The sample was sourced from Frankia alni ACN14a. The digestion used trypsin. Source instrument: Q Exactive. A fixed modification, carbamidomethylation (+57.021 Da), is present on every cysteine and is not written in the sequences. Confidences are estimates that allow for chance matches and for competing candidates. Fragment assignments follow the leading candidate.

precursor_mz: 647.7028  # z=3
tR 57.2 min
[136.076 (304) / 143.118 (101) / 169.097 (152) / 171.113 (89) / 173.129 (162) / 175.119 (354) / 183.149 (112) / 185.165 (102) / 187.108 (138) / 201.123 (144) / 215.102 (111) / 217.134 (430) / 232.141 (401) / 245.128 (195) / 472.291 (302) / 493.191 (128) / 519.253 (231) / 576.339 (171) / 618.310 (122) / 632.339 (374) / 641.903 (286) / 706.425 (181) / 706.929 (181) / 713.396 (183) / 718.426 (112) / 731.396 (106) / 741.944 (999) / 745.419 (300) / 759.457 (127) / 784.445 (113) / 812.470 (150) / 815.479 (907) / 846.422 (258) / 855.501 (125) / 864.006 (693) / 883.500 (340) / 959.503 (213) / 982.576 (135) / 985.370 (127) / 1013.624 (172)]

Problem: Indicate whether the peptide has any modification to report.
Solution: No, there is none to report.

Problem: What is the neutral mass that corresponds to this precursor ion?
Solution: The value is 1940.087 Da, the product of (m/z − 1.00728) and 3.

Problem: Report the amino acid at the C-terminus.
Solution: Arginine, symbol R.

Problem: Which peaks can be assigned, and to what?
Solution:
ion	m/z
y1 +R	175.119
y4 +PTV	472.291
y6 +FV	718.426
y9 +PVV	1013.624
y11 2+ +LR	641.903
y12 2+ +E	706.425
y13 2+ +A	741.944
y14 2+ +F	815.479
y15 2+ +P	864.006
y15 3+	576.339
b2 +VD	215.102
a2	187.108
internal TV-CO	173.129
internal TV	201.123
internal PF-CO	217.134
internal PF	245.128
y12 2+ isotope	706.929

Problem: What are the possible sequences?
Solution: {"VDPFAELRPVVFVPTVR": "confident, 99%"}